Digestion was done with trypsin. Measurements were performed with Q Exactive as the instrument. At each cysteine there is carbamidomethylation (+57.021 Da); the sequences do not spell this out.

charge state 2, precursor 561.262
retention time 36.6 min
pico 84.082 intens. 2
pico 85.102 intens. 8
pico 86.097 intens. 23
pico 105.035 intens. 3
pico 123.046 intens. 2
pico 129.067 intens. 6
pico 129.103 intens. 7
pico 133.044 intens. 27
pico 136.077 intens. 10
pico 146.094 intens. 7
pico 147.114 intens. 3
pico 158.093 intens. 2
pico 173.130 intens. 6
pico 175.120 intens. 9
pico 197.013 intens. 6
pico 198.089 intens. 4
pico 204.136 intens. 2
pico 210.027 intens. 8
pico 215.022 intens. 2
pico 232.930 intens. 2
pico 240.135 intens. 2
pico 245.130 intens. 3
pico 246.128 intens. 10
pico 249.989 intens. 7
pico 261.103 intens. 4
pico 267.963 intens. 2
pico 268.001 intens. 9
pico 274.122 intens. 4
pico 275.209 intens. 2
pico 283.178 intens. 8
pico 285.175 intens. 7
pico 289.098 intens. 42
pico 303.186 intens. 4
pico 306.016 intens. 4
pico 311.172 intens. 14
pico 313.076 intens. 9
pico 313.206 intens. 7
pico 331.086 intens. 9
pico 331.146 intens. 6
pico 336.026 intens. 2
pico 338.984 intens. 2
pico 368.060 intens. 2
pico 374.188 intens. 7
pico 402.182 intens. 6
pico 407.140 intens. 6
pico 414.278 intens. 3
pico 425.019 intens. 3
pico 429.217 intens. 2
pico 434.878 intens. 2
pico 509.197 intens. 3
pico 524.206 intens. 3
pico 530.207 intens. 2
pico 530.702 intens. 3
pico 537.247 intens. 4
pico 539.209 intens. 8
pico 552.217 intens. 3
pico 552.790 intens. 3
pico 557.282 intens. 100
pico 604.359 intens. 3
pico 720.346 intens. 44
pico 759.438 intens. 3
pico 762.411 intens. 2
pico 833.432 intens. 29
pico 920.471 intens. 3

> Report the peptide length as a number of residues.
Peptide length = 10 residues.

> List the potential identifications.
AGCLYPNNGR - 0.99

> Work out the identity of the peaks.
175.120	y1
557.282	y5
720.346	y6
833.432	y7
129.067	b2
289.098	b3
402.182	b4
158.093	y1-NH3
261.103	a3
374.188	a4
246.128	int CL-CO
274.122	int CL
331.146	int GCL
86.097	L/I immonium
133.044	C(cam) immonium
136.077	Y immonium

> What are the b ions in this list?
b2, b3 and b4.